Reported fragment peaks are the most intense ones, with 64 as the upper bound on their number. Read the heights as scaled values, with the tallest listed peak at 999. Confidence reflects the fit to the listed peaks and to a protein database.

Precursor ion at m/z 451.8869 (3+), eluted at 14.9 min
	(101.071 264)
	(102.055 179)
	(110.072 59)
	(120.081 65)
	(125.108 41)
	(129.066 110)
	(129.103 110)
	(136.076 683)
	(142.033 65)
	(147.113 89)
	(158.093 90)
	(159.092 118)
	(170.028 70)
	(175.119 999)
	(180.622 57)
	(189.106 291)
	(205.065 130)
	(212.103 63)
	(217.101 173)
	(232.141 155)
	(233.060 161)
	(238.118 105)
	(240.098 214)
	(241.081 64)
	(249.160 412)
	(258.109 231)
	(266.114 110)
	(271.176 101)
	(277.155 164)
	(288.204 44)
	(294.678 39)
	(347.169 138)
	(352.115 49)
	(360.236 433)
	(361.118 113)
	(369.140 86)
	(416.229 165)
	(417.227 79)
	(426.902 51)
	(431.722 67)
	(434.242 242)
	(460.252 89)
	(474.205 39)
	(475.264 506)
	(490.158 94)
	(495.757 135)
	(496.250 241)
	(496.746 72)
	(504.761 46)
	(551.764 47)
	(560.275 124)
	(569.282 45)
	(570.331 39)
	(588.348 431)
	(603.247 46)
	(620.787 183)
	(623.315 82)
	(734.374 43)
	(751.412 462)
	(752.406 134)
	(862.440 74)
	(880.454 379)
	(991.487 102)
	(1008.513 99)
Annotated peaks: 101.071 immonium Q; 102.055 immonium E; 129.103 y1-18; 136.076 immonium Y; 147.113 y1; 180.622 y3(2+); 189.106 a2; 205.065 CE-28 internal; 217.101 b2; 233.060 CE internal; 240.098 EQ-18 internal; 249.160 YL-28 internal; 258.109 EQ internal; 277.155 YL internal; 294.678 y5(2+); 360.236 y3; 361.118 CEQ internal; 431.722 y7-18(2+); 474.205 b4; 475.264 y4; 490.158 CEQE internal; 495.757 y8-18(2+); 496.250 y8-17(2+); 504.761 y8(2+); 560.275 y9-18(2+); 569.282 y9(2+); 588.348 y5; 603.247 b5; 620.787 y10(2+); 751.412 y6; 862.440 y7-18; 880.454 y7; 991.487 y8-17; 1008.513 y8
Best hit: LCEQEYLDGRK (prob. 0.99)
Modifications: none
Error: -0.4 ppm
Bond coverage: 9 of 10
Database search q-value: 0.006
Protein match: Protein DIA2 (DIA2, Q08496)
Species: Saccharomyces cerevisiae

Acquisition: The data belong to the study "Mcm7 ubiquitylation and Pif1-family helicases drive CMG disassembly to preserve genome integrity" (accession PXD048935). Sampled organism(s): Saccharomyces cerevisiae. The study asks which proteins partner with the F-box protein Dia2 of the SCF-Dia2 ubiquitin ligase in budding yeast, and which partners depend on the Dia2 TPR domain. Protein A-tagged Dia2 or Dia2∆TPR was immunoprecipitated from S-phase cell extracts. Controls were TAP tag alone and TAP-tagged Sld5 of the CMG helicase. Experimental condition: strain: W303 background; material: cell extract immunoprecipitate; time: mid S-phase; extract: IgG immunoprecipitation, gel lane cut into 40 slices. Digestion: trypsin. Spectrometer: Orbitrap Exploris 480.